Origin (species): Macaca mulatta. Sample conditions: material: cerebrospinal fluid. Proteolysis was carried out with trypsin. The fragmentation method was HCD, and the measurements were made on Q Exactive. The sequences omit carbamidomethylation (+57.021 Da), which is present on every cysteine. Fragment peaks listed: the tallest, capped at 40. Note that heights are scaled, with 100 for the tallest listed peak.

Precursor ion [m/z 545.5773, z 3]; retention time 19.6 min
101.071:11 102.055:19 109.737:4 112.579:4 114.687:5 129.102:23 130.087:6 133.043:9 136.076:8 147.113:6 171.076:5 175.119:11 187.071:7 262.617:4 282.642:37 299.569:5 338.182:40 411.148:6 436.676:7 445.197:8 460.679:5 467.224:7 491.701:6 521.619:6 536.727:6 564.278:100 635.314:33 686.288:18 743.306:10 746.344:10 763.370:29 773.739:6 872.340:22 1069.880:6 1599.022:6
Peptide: NGRDQDGEQAPEYR
Posterior probability: 99%
Modifications: none | Chemical formula: C65H99N23O27 | Calculated monoisotopic mass: 1633.7081 Da | Mass error: +1.2 ppm | Share of listed intensity explained: 75% | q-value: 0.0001 | Protein match: Myelin-oligodendrocyte glycoprotein (MOG, F7CI19) | Location: 82-95 | Species: Macaca mulatta | Precursor neutral mass: 1633.710 Da
Assigned peaks:
- y1+, 175.12
- y2+, 338.18
- y3+, 467.22
- y4+, 564.28
- y4++, 282.64
- y5+, 635.31
- y6+, 763.37
- b6+, 686.29
- b7+, 743.31
- b8+, 872.34
- b8++, 436.68
- y6-NH3+, 746.34
- b9-H2O++, 491.70
- int(GE), 187.07
- imm(Q), 101.07
- imm(E), 102.06
- imm(Y), 136.08